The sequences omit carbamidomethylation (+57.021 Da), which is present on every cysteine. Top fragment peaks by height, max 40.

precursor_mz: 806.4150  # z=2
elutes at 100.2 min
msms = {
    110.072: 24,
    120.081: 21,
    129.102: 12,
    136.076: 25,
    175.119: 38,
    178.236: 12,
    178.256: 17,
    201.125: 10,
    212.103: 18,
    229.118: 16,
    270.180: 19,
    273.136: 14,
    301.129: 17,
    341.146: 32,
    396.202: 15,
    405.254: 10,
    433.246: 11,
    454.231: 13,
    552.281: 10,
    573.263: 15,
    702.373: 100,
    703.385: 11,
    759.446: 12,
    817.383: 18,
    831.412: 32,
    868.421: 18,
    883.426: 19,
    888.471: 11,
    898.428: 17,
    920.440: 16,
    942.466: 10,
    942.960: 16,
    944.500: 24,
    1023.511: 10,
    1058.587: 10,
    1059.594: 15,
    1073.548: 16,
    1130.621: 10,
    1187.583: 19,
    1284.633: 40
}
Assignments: 175.119 = y1+, 702.373 = y5+, 831.412 = y6+, 944.500 = y7+, 1073.548 = y8+, 1187.583 = y9+, 1284.633 = y10+, 229.118 = b2+, 201.125 = a2+, 212.103 = int PN, 341.146 = int PNE, 454.231 = int PNEI, 120.081 = Imm-F
Leading candidate: LDVPNEIEPPFWR [0.99]
Calculated monoisotopic mass: 1610.8093 Da; Explained intensity: 49%; Cleavages seen: 8 of 12; Residues the ladder does not order: L1-D2, P9-W12

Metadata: This one is from Moorella thermoacetica ATCC 39073. The protease used was trypsin. The spectra come from Orbitrap Fusion Lumos, and fragmentation was by HCD.